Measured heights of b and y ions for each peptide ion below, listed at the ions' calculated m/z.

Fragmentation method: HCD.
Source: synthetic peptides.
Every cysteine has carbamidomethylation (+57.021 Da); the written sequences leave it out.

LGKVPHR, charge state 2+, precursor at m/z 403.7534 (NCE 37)
171.113 ... 2 = b2+
175.119 ... 41 = y1+
299.208 ... 5 = b3+
312.178 ... 6 = y2+
347.211 ... 2 = y6++
398.276 ... 13 = b4+
409.231 ... 100 = y3+
508.299 ... 31 = y4+
636.394 ... 7 = y5+
693.415 ... 27 = y6+

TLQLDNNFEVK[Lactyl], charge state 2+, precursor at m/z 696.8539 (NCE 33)
215.139 ... 1 = b2+
343.198 ... 100 = b3+
456.282 ... 3 = b4+
469.217 ... 2 = y7++
525.759 ... 1 = y8++
571.309 ... 2 = b5+
937.426 ... 56 = y7+
1050.510 ... 58 = y8+

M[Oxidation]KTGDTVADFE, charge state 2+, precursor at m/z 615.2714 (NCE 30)
148.060 ... 44 = y1+
276.138 ... 18 = b2+
295.129 ... 100 = y2+
325.644 ... 3 = b6++
375.179 ... 11 = b7++
377.185 ... 5 = b3+
410.156 ... 8 = y3+
410.697 ... 9 = b8++
468.211 ... 41 = b9++
481.193 ... 8 = y4+
549.234 ... 12 = b5+
650.281 ... 28 = b6+
749.350 ... 35 = b7+
820.387 ... 22 = b8+
935.414 ... 96 = b9+
1082.482 ... 8 = b10+

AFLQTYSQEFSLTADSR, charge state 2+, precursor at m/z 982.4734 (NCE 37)
175.119 ... 13 = y1+
219.113 ... 49 = b2+
262.151 ... 100 = y2+
332.197 ... 10 = b3+
377.178 ... 8 = y3+
448.215 ... 7 = y4+
460.255 ... 1 = b4+
549.263 ... 13 = y5+
662.347 ... 8 = y6+
749.379 ... 15 = y7+
811.398 ... 1 = b7+
896.447 ... 21 = y8+
1025.490 ... 15 = y9+
1153.548 ... 10 = y10+
1240.580 ... 26 = y11+
1403.644 ... 15 = y12+
1504.691 ... 14 = y13+
1632.750 ... 2 = y14+

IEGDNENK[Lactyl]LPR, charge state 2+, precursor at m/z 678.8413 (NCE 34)
175.119 ... 22 = y1+
243.134 ... 31 = b2+
272.172 ... 73 = y2+
300.155 ... 4 = b3+
385.256 ... 26 = y3+
415.182 ... 3 = b4+
529.225 ... 1 = b5+
585.372 ... 14 = y4+
622.299 ... 1 = y10++
658.268 ... 1 = b6+
699.415 ... 32 = y5+
828.457 ... 14 = y6+
942.500 ... 33 = y7+
972.427 ... 2 = b8+
1057.527 ... 12 = y8+
1114.549 ... 100 = y9+
1243.591 ... 28 = y10+